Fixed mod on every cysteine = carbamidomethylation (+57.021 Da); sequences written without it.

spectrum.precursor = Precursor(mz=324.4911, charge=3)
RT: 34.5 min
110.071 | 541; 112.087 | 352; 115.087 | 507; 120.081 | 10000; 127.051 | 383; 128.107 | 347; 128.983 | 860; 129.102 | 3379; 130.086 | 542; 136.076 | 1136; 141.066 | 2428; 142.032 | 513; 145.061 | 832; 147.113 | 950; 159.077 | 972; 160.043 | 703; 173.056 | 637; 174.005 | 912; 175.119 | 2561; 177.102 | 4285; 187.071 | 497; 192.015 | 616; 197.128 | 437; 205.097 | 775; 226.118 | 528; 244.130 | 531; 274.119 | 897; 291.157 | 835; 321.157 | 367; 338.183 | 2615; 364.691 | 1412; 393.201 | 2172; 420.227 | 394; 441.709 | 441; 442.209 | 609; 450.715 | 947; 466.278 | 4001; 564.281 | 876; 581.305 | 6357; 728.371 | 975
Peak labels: 112.087 is R-NH3 immonium, 120.081 is F immonium, 136.076 is Y immonium, 145.061 is int DG-CO, 159.077 is a_2, 173.056 is int DG, 175.119 is y_1, 177.102 is int GF-CO, 187.071 is b_2, 205.097 is int GF, 244.130 is int DK, 291.157 is y_4^2+, 321.157 is y_2-NH3, 338.183 is y_2, 364.691 is y_5^2+, 393.201 is y_6^2+, 441.709 is y_7-H2O^2+, 450.715 is y_7^2+, 466.278 is y_3, 564.281 is y_4-NH3, 581.305 is y_4, 728.371 is y_5
Proposed sequence: ADGFDKYR 99%
PTMs: none
Molecular formula: C43H62N12O14
Precursor mass error: +0.6 ppm
Explained intensity: 74%
Species: Bombyx mori

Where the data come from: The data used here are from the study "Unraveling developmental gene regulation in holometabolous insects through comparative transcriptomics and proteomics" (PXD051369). The specimen is from Bombyx mori. Recorded for this sample: material: whole animal; time: egg, freshly laid (white); stage: egg. Digestion: trypsin. MS2 spectra: HCD, acquired on Orbitrap Exploris 480.